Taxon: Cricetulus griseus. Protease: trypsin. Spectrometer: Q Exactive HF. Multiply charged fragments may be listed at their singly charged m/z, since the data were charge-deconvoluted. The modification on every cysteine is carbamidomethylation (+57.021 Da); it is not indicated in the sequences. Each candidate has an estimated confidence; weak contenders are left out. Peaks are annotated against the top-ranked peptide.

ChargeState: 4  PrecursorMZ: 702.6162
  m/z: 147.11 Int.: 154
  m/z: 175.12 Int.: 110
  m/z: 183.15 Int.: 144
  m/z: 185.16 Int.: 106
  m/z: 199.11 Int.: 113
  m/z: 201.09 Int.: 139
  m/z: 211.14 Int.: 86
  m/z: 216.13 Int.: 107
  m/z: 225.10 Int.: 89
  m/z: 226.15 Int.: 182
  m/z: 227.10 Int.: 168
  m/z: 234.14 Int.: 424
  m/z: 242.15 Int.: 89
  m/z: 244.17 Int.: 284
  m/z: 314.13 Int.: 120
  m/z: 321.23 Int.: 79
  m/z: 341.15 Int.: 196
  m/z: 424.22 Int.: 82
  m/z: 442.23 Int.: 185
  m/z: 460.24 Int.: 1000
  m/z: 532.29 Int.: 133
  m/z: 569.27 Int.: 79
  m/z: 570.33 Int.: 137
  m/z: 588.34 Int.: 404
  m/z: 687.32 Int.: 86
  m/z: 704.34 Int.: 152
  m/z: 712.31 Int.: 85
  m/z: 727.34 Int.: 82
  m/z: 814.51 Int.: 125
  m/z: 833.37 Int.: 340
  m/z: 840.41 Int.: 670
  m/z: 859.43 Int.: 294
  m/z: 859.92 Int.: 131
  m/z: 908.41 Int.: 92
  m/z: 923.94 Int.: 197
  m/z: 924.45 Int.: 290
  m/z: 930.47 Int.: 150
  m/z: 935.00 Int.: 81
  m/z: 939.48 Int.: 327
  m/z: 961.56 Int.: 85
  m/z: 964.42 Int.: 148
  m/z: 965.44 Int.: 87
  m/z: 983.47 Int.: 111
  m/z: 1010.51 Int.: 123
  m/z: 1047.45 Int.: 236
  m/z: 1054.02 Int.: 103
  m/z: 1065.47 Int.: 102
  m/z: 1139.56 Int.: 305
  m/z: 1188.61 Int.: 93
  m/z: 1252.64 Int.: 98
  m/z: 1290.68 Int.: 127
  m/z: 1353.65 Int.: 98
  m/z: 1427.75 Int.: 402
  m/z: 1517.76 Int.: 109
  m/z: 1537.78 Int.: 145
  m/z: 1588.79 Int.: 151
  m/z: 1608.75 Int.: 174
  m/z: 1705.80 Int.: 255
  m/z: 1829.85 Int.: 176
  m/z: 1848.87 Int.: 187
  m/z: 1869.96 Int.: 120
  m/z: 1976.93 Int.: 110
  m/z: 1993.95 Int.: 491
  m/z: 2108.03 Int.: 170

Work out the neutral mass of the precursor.
Mass (neutral) 2806.436 Da, computed as (m/z − 1.00728) × 4.

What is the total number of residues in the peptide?
Residue count: 24.

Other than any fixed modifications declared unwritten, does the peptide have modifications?
No, there is none to report.

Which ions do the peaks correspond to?
147.11 -> y1 +K | 234.14 -> y2 +S | 460.24 -> y4 +PE | 588.34 -> y5 +K | 814.51 -> y7 +LI | 961.56 -> y8 +F | 1290.68 -> y11 +AEE | 1427.75 -> y12 +H | 935.00 -> y16^2 | 226.15 -> b2 +KP | 840.41 -> b7 | 939.48 -> b8 +V | 1010.51 -> b9 +A | 1139.56 -> b10 +E | 1252.64 -> b11 +I | 1517.76 -> b13 +QH | 1588.79 -> b14 +A | 859.43 -> b15^2 +E | 923.94 -> b16^2 +E | 1993.95 -> b17 +F | 1054.02 -> b18^2 +L | 216.13 -> y2-18 | 442.23 -> y4-18 | 570.33 -> y5-18 | 1537.78 -> y13-18 | 321.23 -> b3-18 | 1829.85 -> b16-17 | 1976.93 -> b17-17 | 183.15 -> int. PL-28 | 199.11 -> int. PE-28 | 201.09 -> int. AE | 211.14 -> int. PL | 227.10 -> int. PE | 242.15 -> int. LQ | 314.13 -> int. PES | 712.31 -> int. PLQEED | 924.45 -> b16^2 M+1

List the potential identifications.
KPLQEEDVAEIQHAEEFLIKPESK
Assignment confidence: 99%

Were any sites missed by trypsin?
None present.